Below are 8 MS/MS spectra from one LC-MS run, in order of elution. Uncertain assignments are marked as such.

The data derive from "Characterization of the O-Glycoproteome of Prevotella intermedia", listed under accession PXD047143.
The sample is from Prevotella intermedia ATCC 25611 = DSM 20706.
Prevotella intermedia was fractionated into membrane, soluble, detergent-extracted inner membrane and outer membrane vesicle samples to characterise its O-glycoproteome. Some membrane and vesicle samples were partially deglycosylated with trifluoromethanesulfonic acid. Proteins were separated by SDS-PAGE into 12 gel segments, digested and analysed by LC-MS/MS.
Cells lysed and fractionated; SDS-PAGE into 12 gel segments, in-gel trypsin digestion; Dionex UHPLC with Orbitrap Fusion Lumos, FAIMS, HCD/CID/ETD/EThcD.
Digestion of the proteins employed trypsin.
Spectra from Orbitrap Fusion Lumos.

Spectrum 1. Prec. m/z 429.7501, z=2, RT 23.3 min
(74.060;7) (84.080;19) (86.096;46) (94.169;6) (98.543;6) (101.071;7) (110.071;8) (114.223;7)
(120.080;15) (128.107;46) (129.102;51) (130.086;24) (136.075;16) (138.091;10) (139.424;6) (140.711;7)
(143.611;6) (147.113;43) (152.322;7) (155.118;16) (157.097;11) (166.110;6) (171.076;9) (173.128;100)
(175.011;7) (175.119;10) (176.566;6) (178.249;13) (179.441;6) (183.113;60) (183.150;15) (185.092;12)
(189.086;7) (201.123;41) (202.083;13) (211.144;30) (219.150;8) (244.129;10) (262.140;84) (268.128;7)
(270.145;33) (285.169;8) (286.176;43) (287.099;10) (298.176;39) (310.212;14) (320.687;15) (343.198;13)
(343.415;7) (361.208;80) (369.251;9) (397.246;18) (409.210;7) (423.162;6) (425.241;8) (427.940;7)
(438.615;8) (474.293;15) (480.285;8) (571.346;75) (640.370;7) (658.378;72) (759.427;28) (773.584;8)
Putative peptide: VTSPIVN(deam)K (very high, 99%)
Modifications: deamidation on N7
Intensity explained: 77%
Order taken from the database: none
Peaks accounted for: 147.113 -> y1, 262.140 -> y2, 361.208 -> y3, 474.293 -> y4, 571.346 -> y5, 286.176 -> y5++, 658.378 -> y6, 759.427 -> y7, 201.123 -> b2, 129.102 -> y1-H2O, 130.086 -> y1-NH3, 244.129 -> y2-H2O, 343.198 -> y3-H2O, 640.370 -> y6-H2O, 320.687 -> y6-H2O++, 183.113 -> b2-H2O, 270.145 -> b3-H2O, 480.285 -> b5-H2O, 173.128 -> a2, 157.097 -> int(SP-CO), 171.076 -> int(TS-H2O), 183.150 -> int(PI-CO), 185.092 -> int(SP), 189.086 -> int(TS), 211.144 -> int(PI), 298.176 -> int(SPI), 310.212 -> int(PIV), 397.246 -> int(SPIV), 425.241 -> int(PIVN(deam)), 74.060 -> imm T, 84.080 -> imm K-NH3, 86.096 -> imm L/I

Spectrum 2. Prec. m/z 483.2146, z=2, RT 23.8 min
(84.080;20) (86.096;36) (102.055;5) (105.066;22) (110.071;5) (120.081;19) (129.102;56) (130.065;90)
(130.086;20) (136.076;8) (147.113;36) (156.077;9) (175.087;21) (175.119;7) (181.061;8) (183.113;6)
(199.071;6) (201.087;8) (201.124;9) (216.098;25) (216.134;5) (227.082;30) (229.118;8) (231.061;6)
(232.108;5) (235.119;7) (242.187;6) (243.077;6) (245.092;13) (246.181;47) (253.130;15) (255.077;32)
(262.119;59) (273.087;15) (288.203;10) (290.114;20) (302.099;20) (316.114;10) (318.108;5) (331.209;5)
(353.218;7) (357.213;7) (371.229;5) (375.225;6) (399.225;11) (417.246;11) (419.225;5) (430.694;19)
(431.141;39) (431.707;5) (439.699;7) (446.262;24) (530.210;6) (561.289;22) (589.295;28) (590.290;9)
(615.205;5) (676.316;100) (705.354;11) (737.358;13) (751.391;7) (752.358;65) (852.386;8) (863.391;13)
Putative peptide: SW(ox)DDAEVK (moderate, 75%)
Peaks accounted for: 147.113 -> y1, 246.181 -> y2, 375.225 -> y3, 446.262 -> y4, 561.289 -> y5, 676.316 -> y6, 439.699 -> y7++, 290.114 -> b2, 129.102 -> y1-H2O, 130.086 -> y1-NH3, 357.213 -> y3-H2O, 430.694 -> y7-H2O++, 262.119 -> a2, 302.099 -> int(DDA), 316.114 -> int(DAE), 431.141 -> int(DDAE), 84.080 -> imm K-NH3, 102.055 -> imm E

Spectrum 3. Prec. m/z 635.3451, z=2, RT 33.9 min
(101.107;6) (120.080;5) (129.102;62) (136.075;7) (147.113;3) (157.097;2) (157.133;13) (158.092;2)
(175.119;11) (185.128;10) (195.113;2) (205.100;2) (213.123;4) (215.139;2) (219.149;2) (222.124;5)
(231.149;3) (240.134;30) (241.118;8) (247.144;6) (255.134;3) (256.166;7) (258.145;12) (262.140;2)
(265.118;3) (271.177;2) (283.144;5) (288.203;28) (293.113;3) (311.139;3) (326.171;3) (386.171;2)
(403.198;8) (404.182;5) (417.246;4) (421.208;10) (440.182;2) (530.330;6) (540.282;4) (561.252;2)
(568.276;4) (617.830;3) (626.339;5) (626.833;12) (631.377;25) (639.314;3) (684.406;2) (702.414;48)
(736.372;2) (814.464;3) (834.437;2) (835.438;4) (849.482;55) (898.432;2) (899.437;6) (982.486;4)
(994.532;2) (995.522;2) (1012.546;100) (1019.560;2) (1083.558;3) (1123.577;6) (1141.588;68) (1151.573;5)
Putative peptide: KEYFATLELR (very high, 99%)
Modifications: none
Intensity explained: 76%
Peptide ends: one end was not made by the enzyme
Order taken from the database: none
Peaks accounted for: 175.119 -> y1, 288.203 -> y2, 417.246 -> y3, 530.330 -> y4, 631.377 -> y5, 702.414 -> y6, 849.482 -> y7, 1012.546 -> y8, 1141.588 -> y9, 258.145 -> b2, 421.208 -> b3, 568.276 -> b4, 639.314 -> b5, 982.486 -> b8, 158.092 -> y1-NH3, 271.177 -> y2-NH3, 684.406 -> y6-H2O, 994.532 -> y8-H2O, 995.522 -> y8-NH3, 1123.577 -> y9-H2O, 240.134 -> b2-H2O, 241.118 -> b2-NH3, 403.198 -> b3-H2O, 404.182 -> b3-NH3, 835.438 -> b7-H2O, 101.107 -> a1, 540.282 -> a4, 626.339 -> p-H2O++, 626.833 -> p-NH3++, 215.139 -> int(TL), 265.118 -> int(EY-CO), 283.144 -> int(YF-CO), 293.113 -> int(EY), 311.139 -> int(YF), 440.182 -> int(EYF), 120.080 -> imm F, 136.075 -> imm Y

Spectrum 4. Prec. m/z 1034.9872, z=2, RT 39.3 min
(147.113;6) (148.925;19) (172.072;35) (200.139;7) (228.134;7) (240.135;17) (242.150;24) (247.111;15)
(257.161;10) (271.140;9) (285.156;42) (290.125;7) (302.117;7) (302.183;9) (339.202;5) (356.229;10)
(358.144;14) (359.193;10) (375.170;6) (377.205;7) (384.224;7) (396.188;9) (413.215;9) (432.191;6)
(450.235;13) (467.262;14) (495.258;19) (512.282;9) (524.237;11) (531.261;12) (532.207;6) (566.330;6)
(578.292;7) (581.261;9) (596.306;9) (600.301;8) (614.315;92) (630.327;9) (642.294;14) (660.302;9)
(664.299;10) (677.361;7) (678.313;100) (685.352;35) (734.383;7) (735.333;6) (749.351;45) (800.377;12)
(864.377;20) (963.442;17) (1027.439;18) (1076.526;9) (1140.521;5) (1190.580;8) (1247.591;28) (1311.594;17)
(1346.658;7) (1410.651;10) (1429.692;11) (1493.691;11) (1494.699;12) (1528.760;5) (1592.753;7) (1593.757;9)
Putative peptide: GNLQVM(ox)VGNLYDAPSMESK (moderate, 75%)
Peaks accounted for: 147.113 -> y1, 581.261 -> y5, 678.313 -> y6, 749.351 -> y7, 864.377 -> y8, 1027.439 -> y9, 1140.521 -> y10, 1311.594 -> y12, 1410.651 -> y13, 172.072 -> b2, 285.156 -> b3, 413.215 -> b4, 512.282 -> b5, 660.302 -> y6-H2O, 1493.691 -> y14-CH4SO, 1592.753 -> y15-CH4SO, 396.188 -> b4-NH3, 495.258 -> b5-NH3, 642.294 -> b6-NH3, 257.161 -> a3, 200.139 -> int(NL-CO), 228.134 -> int(NL), 242.150 -> int(LQ), 247.111 -> int(VM(ox)), 271.140 -> int(VGN), 375.170 -> int(QVM(ox)), 384.224 -> int(VGNL), 532.207 -> int(PSMES), 1494.699 -> y14-CH4SO iso1, 1593.757 -> y15-CH4SO iso1

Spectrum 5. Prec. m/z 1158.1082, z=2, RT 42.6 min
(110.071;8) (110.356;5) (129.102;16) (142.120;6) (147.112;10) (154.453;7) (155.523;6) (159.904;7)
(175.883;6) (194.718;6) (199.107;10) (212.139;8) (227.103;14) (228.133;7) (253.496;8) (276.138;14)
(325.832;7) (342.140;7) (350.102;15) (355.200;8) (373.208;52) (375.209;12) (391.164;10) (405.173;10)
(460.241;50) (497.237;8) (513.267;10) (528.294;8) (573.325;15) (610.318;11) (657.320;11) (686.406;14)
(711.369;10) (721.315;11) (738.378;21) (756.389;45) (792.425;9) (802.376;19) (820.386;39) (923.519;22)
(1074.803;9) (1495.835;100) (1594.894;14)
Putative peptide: GSVSDM(ox)KVPENGVLTVLISPEK (high, 90%)
Modifications: oxidation on M6
Intensity explained: 73%
Peptide ends: one end was not made by the enzyme
Order taken from the database: G1-K7, P9-V16, P20-E21
Peaks accounted for: 147.112 -> y1, 373.208 -> y3, 460.241 -> y4, 573.325 -> y5, 686.406 -> y6, 1495.835 -> y14, 1594.894 -> y15, 721.315 -> b7, 820.386 -> b8, 129.102 -> y1-H2O, 355.200 -> y3-H2O, 657.320 -> b7-CH4SO, 756.389 -> b8-CH4SO, 802.376 -> b8-H2O, 199.107 -> int(PE-CO), 227.103 -> int(PE), 276.138 -> int(M(ox)K), 350.102 -> int(SDM(ox)), 375.209 -> int(M(ox)KV), 391.164 -> int(DM(ox)K), 497.237 -> int(PENGV), 610.318 -> int(PENGVL)

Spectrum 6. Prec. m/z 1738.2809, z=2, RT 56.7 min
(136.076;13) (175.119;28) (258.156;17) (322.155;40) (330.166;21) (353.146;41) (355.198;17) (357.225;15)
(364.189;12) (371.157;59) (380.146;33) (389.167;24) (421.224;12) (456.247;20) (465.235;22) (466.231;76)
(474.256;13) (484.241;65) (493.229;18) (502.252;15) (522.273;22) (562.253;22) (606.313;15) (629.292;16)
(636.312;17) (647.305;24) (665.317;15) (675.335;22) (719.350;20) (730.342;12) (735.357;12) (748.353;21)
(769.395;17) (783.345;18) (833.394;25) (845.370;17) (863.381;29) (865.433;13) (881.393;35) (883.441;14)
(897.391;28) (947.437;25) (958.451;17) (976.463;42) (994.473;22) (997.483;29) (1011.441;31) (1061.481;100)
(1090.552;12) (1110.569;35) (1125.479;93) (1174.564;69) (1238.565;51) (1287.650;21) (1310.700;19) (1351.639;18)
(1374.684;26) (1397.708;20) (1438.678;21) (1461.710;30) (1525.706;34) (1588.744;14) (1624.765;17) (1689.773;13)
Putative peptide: ETASIYTDILESTM(ox)DTYSSIINNNM(diox)NTVMR (very low, 20%) / ETASIYTDILESTM(ox)DTYSSIINNNMNTVM(diox)R (very low, 20%)
Peaks accounted for (first sequence): 175.119 -> y1, 783.345 -> y6, 897.391 -> y7, 1011.441 -> y8, 1125.479 -> y9, 1238.565 -> y10, 1351.639 -> y11, 1438.678 -> y12, 1525.706 -> y13, 389.167 -> b4, 502.252 -> b5, 665.317 -> b6, 881.393 -> b8, 994.473 -> b9, 371.157 -> b4-H2O, 484.241 -> b5-H2O, 647.305 -> b6-H2O, 748.353 -> b7-H2O, 863.381 -> b8-H2O, 976.463 -> b9-H2O, 474.256 -> a5, 330.166 -> int(TDI), 364.189 -> int(SIY), 380.146 -> int(YTD), 465.235 -> int(SIYT), 493.229 -> int(IYTD), 136.076 -> imm Y

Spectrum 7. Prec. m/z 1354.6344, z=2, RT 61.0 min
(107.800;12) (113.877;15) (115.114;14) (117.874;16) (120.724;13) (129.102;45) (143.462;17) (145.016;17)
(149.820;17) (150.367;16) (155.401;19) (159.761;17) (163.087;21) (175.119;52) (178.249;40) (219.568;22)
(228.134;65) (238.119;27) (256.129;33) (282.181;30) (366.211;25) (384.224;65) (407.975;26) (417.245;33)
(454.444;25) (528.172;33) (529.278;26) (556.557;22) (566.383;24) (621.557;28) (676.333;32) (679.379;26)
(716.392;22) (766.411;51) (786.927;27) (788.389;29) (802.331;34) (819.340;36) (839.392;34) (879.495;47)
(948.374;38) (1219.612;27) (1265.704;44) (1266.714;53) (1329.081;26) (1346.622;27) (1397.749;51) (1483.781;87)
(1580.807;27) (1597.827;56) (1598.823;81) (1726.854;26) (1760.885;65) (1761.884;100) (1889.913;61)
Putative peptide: C(pyrocam)EPGTKYEYNSMTTAILSYVLER (moderate, 70%)
Peaks accounted for: 175.119 -> y1, 417.245 -> y3, 679.379 -> y5, 766.411 -> y6, 879.495 -> y7, 1265.704 -> y11, 1483.781 -> y13, 1597.827 -> y14, 1760.885 -> y15, 1889.913 -> y16, 528.172 -> b5, 819.340 -> b7, 948.374 -> b8, 1580.807 -> y14-NH3, 238.119 -> int(PGT-H2O), 256.129 -> int(PGT), 384.224 -> int(PGTK), 676.333 -> int(PGTKYE), 1266.714 -> y11 iso1, 1598.823 -> y14 iso1, 1761.884 -> y15 iso1

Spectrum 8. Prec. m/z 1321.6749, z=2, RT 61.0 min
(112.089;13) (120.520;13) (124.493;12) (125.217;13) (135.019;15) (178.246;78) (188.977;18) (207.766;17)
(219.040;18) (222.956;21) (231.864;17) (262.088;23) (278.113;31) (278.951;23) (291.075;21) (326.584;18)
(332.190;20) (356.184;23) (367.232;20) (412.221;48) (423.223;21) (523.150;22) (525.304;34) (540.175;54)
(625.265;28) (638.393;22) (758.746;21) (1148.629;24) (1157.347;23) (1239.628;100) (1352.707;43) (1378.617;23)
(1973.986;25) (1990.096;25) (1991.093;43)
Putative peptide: not identified